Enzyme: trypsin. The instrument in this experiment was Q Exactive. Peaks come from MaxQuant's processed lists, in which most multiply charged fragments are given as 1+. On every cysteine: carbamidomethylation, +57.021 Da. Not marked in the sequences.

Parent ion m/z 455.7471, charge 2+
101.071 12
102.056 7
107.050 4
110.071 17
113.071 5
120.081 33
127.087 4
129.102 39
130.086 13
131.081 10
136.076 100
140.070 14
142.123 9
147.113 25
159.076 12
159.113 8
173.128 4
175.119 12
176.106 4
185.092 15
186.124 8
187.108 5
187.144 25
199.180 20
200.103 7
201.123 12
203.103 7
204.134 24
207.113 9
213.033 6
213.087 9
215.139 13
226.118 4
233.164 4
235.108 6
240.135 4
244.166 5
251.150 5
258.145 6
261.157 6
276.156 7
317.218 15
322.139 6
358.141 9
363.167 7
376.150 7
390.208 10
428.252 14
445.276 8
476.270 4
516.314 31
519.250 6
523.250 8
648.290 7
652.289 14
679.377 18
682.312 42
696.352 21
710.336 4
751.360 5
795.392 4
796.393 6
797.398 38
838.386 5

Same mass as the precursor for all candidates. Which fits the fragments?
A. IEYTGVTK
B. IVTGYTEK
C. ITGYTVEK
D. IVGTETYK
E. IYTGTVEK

Chosen: C (ITGYTVEK). Counting the matched b and y ions gives 2 for A, 3 for B, 6 for C, 2 for D and 4 for E.

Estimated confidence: 98%
Peaks accounted for: 102.056 (immonium E) | 129.102 (y1-18) | 130.086 (y1-17) | 136.076 (immonium Y) | 147.113 (y1) | 187.144 (a2) | 215.139 (b2) | 244.166 (a3) | 258.145 (y2-18) | 276.156 (y2) | 322.139 (int(TGY)) | 476.270 (y4) | 696.352 (y6) | 797.398 (y7)